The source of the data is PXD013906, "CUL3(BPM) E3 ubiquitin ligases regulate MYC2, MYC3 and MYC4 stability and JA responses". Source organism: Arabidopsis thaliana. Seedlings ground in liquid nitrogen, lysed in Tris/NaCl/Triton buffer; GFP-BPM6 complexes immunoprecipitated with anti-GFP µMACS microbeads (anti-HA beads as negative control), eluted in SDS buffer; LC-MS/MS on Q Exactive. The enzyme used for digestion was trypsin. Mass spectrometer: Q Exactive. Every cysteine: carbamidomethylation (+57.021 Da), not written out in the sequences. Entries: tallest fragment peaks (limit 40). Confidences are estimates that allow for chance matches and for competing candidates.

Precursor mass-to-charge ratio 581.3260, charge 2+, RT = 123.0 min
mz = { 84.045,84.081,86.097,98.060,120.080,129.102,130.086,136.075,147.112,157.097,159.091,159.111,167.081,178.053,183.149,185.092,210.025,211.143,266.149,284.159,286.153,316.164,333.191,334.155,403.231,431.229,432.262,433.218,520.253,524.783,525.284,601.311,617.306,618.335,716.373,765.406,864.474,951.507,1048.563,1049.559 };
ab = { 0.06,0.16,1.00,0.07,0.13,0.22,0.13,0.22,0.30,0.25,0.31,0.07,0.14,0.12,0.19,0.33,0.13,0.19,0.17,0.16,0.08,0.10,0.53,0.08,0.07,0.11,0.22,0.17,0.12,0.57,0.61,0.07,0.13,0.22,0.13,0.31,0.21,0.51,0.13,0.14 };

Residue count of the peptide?
A total of 9 residues.

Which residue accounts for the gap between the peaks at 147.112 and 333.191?
It works out to 186.079, which fits tryptophan (W) (residue mass 186.079).

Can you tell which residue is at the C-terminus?
Lysine (K).

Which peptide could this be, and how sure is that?
IPSVFWVWK 99%

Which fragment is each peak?
86.097 → immonium L/I
525.284 → y8^2+ 13C
524.783 → y8^2+
333.191 → y2
951.507 → y7
185.092 → internal PS
765.406 → y5
159.091 → immonium W
147.112 → y1
157.097 → internal PS-CO
618.335 → y4
432.262 → y3
129.102 → y1-H2O
864.474 → y6
183.149 → a2
211.143 → b2
266.149 → internal PSV-H2O
84.081 → immonium K-NH3
284.159 → internal PSV
167.081 → internal PS-H2O
1049.559 → y8 13C
1048.563 → y8
716.373 → internal PSVFWV
130.086 → y1-NH3
120.080 → immonium F
617.306 → internal PSVFW
520.253 → internal SVFW
431.229 → internal PSVF
316.164 → y2-NH3
286.153 → internal WV
334.155 → internal FW
601.311 → y4-NH3